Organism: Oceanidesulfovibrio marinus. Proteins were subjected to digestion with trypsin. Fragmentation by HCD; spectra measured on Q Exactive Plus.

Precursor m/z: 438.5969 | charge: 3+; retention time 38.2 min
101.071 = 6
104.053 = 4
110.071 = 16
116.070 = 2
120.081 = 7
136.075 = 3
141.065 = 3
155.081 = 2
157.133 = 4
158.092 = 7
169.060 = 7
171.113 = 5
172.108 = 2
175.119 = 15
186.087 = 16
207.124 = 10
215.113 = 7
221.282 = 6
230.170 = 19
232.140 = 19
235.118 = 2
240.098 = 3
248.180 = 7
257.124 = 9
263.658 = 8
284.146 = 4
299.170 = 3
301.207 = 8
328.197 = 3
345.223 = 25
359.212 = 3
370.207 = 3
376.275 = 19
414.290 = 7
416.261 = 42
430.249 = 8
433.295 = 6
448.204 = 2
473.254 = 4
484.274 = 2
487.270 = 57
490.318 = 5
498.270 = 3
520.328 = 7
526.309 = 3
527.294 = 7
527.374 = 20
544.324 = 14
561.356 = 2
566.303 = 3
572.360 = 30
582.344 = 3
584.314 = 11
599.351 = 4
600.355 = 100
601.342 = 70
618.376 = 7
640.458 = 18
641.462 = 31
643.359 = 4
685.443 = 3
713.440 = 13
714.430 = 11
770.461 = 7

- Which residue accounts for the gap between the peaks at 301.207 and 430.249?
  The spacing of 129.042 matches glutamate (E), whose residue mass is 129.043.

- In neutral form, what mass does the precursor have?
  A neutral mass of 1312.769 Da follows from (m/z − 1.00728) × 3.

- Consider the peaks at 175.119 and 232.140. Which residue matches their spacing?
  The gap equals 57.021 and corresponds to glycine (G), which has a residue mass of 57.021.

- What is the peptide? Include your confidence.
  {"[TMT6plex]-AEGLLGQALGR": 0.99}

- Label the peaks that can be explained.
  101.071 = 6 imm(Q)
104.053 = 4 ?
110.071 = 16 ?
116.070 = 2 ?
120.081 = 7 ?
136.075 = 3 ?
141.065 = 3 ?
155.081 = 2 ?
157.133 = 4 ?
158.092 = 7 y1-17
169.060 = 7 ?
171.113 = 5 int GL
172.108 = 2 ?
175.119 = 15 y1
186.087 = 16 int GQ
207.124 = 10 ?
215.113 = 7 y2-17
221.282 = 6 ?
230.170 = 19 whole tag
232.140 = 19 y2
235.118 = 2 ?
240.098 = 3 ?
248.180 = 7 ?
257.124 = 9 int GQA
263.658 = 8 ?
284.146 = 4 ?
299.170 = 3 int LGQ
301.207 = 8 b1
328.197 = 3 y3-17
345.223 = 25 y3
359.212 = 3 ?
370.207 = 3 int LGQA
376.275 = 19 ?
414.290 = 7 ?
416.261 = 42 y4
430.249 = 8 b2
433.295 = 6 ?
448.204 = 2 ?
473.254 = 4 ?
484.274 = 2 ?
487.270 = 57 b3
490.318 = 5 ?
498.270 = 3 ?
520.328 = 7 ?
526.309 = 3 ?
527.294 = 7 y5-17
527.374 = 20 ?
544.324 = 14 y5
561.356 = 2 ?
566.303 = 3 ?
572.360 = 30 a4
582.344 = 3 b4-18
584.314 = 11 y6-17
599.351 = 4 ?
600.355 = 100 b4
601.342 = 70 y6
618.376 = 7 ?
640.458 = 18 ?
641.462 = 31 ?
643.359 = 4 ?
685.443 = 3 a5
713.440 = 13 b5
714.430 = 11 y7
770.461 = 7 b6